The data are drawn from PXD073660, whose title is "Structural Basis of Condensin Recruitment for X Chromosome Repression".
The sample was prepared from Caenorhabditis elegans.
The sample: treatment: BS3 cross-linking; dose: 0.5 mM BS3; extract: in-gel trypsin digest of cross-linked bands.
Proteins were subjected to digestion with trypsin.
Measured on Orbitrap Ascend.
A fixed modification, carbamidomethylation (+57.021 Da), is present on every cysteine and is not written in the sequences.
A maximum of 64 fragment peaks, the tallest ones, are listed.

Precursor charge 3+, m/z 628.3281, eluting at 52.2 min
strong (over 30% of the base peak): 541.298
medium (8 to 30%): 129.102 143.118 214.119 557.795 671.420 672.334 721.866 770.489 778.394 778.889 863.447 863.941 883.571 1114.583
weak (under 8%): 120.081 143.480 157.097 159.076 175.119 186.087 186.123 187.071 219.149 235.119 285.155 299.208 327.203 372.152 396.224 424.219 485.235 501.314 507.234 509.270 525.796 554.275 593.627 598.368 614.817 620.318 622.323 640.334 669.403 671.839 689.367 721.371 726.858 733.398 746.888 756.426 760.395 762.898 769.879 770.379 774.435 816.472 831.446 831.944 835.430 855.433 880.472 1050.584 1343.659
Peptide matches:
1) GVGLNVN(deam)NPHFLIM(ox)QGR: tentative, 45%
2) GVGLN(deam)VNNPHFLIM(ox)QGR: speculative, 25%
3) GVGLNVNNPHFLIM(ox)QGR isolated at M+1: speculative, 10%
4) something else: speculative, 20%
Neutral mass: 1881.962 Da
What each peak is (first sequence):
ion	m/z
imm(F)	120.08
a2	129.10
b2	157.10
y1	175.12
int. QG	186.09
a3	186.12
b3	214.12
int. PH	235.12
int. GLN	285.16
a4	299.21
b4	327.20
b5-NH3	424.22
y4	507.23
y8(2+)	509.27
y9-CH4SO(2+)	525.80
y9(2+)	557.80
y10(2+)	614.82
y5	620.32
prec-H2O(3+)	622.32
y11-CH4SO(2+)	640.33
y6-CH4SO	669.40
y11(2+)	672.33
y12(2+)	721.87
y6	733.40
y13-CH4SO(2+)	746.89
y13-NH3(2+)	770.38
y13(2+)	778.89
y7-CH4SO	816.47
y15-CH4SO(2+)	831.94
y14(2+)	835.43
y15-NH3(2+)	855.43
y7-NH3	863.45
y15(2+)	863.94
y7	880.47
y9-CH4SO	1050.58
y9	1114.58
y11	1343.66